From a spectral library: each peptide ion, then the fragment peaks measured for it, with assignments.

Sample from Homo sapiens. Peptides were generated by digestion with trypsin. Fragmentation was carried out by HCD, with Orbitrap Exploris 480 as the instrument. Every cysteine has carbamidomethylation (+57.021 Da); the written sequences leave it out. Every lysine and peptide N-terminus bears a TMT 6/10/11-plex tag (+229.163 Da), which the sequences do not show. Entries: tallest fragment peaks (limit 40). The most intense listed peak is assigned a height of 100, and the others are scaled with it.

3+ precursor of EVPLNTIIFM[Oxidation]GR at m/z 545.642
m/z: 110.072 Int.: 7.3
m/z: 120.081 Int.: 35.0 = imm F
m/z: 136.075 Int.: 15.8
m/z: 145.596 Int.: 6.0
m/z: 151.601 Int.: 6.4
m/z: 158.093 Int.: 8.3 = y(1)-17
m/z: 183.149 Int.: 9.1
m/z: 198.088 Int.: 9.5
m/z: 227.852 Int.: 13.0
m/z: 230.171 Int.: 25.3 = tag ion
m/z: 342.721 Int.: 7.2
m/z: 359.214 Int.: 26.7 = b(1)
m/z: 376.276 Int.: 26.1
m/z: 379.173 Int.: 8.1 = y(3)
m/z: 430.285 Int.: 14.8 = a(2)
m/z: 458.283 Int.: 100.0 = b(2)
m/z: 462.243 Int.: 33.1
m/z: 489.356 Int.: 8.9
m/z: 526.245 Int.: 19.2 = y(4)
m/z: 555.336 Int.: 12.8 = b(3)
m/z: 575.330 Int.: 64.0 = y(5)-64
m/z: 616.370 Int.: 8.3
m/z: 639.333 Int.: 43.9 = y(5)
m/z: 640.435 Int.: 9.3
m/z: 668.419 Int.: 42.9 = b(4)
m/z: 688.415 Int.: 12.4 = y(6)-64
m/z: 750.039 Int.: 7.8
m/z: 782.457 Int.: 21.5 = b(5)
m/z: 783.447 Int.: 8.1
m/z: 789.458 Int.: 7.6
m/z: 865.509 Int.: 14.9 = b(6)-18
m/z: 883.499 Int.: 9.7 = b(6)
m/z: 1141.198 Int.: 7.9
m/z: 1426.410 Int.: 6.8
m/z: 1640.694 Int.: 7.8
Match probability: 0.99

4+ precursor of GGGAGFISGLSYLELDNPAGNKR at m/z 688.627
m/z: 110.072 Int.: 29.3
m/z: 120.081 Int.: 100.0 = imm F
m/z: 136.076 Int.: 25.8 = imm Y
m/z: 151.697 Int.: 7.0
m/z: 169.850 Int.: 6.5
m/z: 175.119 Int.: 9.0 = y(1)
m/z: 201.122 Int.: 9.3 = int IS
m/z: 223.107 Int.: 10.0 = int SY-28
m/z: 226.117 Int.: 6.5 = int PAG
m/z: 227.847 Int.: 12.3
m/z: 230.112 Int.: 7.4
m/z: 230.171 Int.: 27.4 = tag ion
m/z: 248.180 Int.: 11.9
m/z: 251.104 Int.: 10.8 = int SY
m/z: 376.276 Int.: 42.2
m/z: 436.271 Int.: 13.6 = y(6)(2+)
m/z: 472.277 Int.: 6.9 = b(4)
m/z: 489.357 Int.: 11.0
m/z: 493.294 Int.: 34.4 = y(7)(2+)
m/z: 493.789 Int.: 16.6
m/z: 529.292 Int.: 55.1 = b(5)
m/z: 550.806 Int.: 10.0 = y(8)(2+)
m/z: 607.347 Int.: 18.7 = y(9)(2+)
m/z: 648.372 Int.: 31.7
m/z: 671.866 Int.: 27.8 = y(10)(2+)
m/z: 676.360 Int.: 81.2 = b(6)
m/z: 728.409 Int.: 27.5 = y(11)(2+)
m/z: 789.448 Int.: 11.2 = b(7)
m/z: 809.938 Int.: 10.1 = y(12)(2+)
m/z: 810.446 Int.: 11.4 = y(12)(2+) M+1
m/z: 853.458 Int.: 20.5 = y(13)(2+)
m/z: 853.949 Int.: 9.6
m/z: 854.484 Int.: 18.6
m/z: 871.525 Int.: 12.4 = y(6)
m/z: 874.443 Int.: 9.8
m/z: 933.500 Int.: 22.1 = b(9)
m/z: 934.489 Int.: 9.0
m/z: 985.560 Int.: 10.4 = y(7)
m/z: 1100.601 Int.: 10.2 = y(8)
m/z: 1220.633 Int.: 7.9
Match probability: 0.99